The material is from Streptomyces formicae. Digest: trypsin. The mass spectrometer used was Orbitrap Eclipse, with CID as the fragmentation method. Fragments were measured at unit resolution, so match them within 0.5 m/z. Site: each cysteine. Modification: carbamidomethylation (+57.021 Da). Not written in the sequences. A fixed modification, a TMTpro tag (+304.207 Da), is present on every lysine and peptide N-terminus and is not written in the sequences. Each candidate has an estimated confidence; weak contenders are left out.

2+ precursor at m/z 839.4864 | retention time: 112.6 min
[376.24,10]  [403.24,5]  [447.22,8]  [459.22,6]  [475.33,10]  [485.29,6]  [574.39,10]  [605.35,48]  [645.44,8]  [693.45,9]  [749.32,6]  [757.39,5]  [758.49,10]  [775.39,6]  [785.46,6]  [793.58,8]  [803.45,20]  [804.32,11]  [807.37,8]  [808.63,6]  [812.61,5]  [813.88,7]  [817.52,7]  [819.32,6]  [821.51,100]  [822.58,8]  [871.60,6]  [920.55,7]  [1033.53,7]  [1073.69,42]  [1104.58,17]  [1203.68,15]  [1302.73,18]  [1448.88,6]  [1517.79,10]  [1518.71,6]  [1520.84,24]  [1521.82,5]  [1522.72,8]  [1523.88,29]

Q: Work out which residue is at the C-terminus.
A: R = arginine.

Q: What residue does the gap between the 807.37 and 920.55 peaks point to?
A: It works out to 113.18, which fits leucine or isoleucine (L/I) (residue mass 113.08).

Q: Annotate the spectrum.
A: 605.35 y4 | 807.37 y6 +SD | 920.55 y7 +L | 1033.53 y8 +L | 1104.58 y9 +A | 1203.68 y10 +V | 1302.73 y11 +V | 376.24 b1 +A | 475.33 b2 +V | 574.39 b3 +V | 645.44 b4 +A | 758.49 b5 +L | 871.60 b6 +L | 1073.69 b8 +SD | 447.22 a2

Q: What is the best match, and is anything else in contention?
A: AVVALLSDWFPR
Estimated confidence: almost certain, 99%

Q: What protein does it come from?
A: Enoyl-[acyl-carrier-protein] reductase [NADH] (KY5_6749, A0A291QJR2), residues 231 to 242.

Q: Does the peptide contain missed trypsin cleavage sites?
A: Missed sites: 0.

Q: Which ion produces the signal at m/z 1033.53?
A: m/z 1033.53 corresponds to y8, i.e. the last 8 residues (LLSDWFPR), charge 1+.

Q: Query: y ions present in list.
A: y4, y6, y7, y8, y9, y10 and y11.